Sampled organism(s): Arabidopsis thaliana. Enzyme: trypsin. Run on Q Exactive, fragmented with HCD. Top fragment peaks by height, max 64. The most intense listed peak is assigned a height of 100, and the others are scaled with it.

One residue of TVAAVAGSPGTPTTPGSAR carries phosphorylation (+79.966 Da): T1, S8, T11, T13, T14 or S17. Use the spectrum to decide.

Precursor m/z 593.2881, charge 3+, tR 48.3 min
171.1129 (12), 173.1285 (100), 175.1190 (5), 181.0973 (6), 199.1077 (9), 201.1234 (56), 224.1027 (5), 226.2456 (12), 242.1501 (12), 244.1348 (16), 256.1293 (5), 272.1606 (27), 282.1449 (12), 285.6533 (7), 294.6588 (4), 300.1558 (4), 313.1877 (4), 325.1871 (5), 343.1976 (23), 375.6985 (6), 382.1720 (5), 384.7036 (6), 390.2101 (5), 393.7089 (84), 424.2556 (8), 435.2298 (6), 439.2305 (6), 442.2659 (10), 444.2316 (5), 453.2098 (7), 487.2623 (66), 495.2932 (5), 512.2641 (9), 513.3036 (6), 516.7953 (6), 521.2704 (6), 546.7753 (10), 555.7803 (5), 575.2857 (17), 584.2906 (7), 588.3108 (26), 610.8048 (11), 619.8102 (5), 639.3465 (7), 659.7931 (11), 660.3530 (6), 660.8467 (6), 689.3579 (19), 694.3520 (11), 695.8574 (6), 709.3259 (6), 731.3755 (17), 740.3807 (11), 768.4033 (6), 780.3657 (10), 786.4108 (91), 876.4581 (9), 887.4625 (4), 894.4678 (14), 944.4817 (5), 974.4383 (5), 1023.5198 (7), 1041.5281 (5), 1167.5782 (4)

With the modification at S8, the peptide reads TVAAVAGS(ph)PGTPTTPGSAR. The evidence from y9++ at 444.2316, y11++ at 521.2704 and y11 at 1041.5281 fits S8 and not T11. When tested against y8++ at 393.7089, y7 at 689.3579 and y8 at 786.4108, the placement at S8 holds and the placement at T13 does not. Judged by y8++ at 393.7089, y6 at 588.3108 and y8 at 786.4108, the fit is to S8 and not to T14.

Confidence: 99%
Peak annotations: {"171.1129": "int VA", "173.1285": "a2", "175.1190": "y1", "181.0973": "int TP-H2O", "199.1077": "int TP", "201.1234": "b2", "242.1501": "int VAA", "244.1348": "y5++", "256.1293": "int PGT", "272.1606": "b3", "282.1449": "int TPT-H2O", "285.6533": "y6-H2O++", "294.6588": "y6++", "300.1558": "int TPT", "313.1877": "int AAVA", "325.1871": "b4-H2O", "343.1976": "b4", "384.7036": "y8-H2O++", "390.2101": "y4", "393.7089": "y8++", "424.2556": "b5-H2O", "435.2298": "y9-H2O++", "442.2659": "b5", "444.2316": "y9++", "487.2623": "y5", "495.2932": "b6-H2O", "512.2641": "y11-H2O++", "513.3036": "b6", "521.2704": "y11++", "555.7803": "y12-H3PO4++", "584.2906": "y13-H3PO4++", "588.3108": "y6", "619.8102": "y14-H3PO4++", "639.3465": "b8-H3PO4", "659.7931": "y14-H2O++", "689.3579": "y7", "709.3259": "y15-H2O++", "740.3807": "y17-H3PO4++", "768.4033": "y8-H2O", "780.3657": "y17-H2O++", "786.4108": "y8", "887.4625": "y9", "894.4678": "b11-H3PO4", "944.4817": "y10", "974.4383": "b11-H2O", "1023.5198": "y11-H2O", "1041.5281": "y11", "1167.5782": "y13-H3PO4"}